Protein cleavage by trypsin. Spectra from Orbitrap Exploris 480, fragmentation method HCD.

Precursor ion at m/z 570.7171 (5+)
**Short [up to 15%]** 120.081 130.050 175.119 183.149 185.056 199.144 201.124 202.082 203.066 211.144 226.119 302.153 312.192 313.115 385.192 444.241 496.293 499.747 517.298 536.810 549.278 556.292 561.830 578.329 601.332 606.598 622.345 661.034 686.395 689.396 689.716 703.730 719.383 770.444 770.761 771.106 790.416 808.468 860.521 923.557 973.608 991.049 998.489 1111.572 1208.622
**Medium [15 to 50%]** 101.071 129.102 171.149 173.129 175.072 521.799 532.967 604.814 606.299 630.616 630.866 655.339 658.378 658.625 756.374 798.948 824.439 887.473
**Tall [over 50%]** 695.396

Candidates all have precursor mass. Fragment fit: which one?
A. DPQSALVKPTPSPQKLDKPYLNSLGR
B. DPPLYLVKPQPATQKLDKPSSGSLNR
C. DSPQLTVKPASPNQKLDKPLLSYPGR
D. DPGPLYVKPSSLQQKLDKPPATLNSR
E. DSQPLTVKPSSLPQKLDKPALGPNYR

The answer is DSQPLTVKPSSLPQKLDKPALGPNYR, option E. Counting the matched b and y ions gives 1 for A, 1 for B, 6 for C, 1 for D and 16 for E.

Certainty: 0.99
Fragment assignments:
mz,ion
101.071,Q immonium
175.072,a2+
175.119,y1+
185.056,b2-H2O+
203.066,b2+
312.192,internal-PLT
313.115,b3-H2O+
444.241,y8++
532.967,y14+++
549.278,y4+
606.299,y5+
622.345,y11++
661.034,y18+++
686.395,y12++
703.730,y19+++
719.383,y6+
770.444,y21+++
790.416,y7+
798.948,y14++
887.473,y8+
991.049,y18++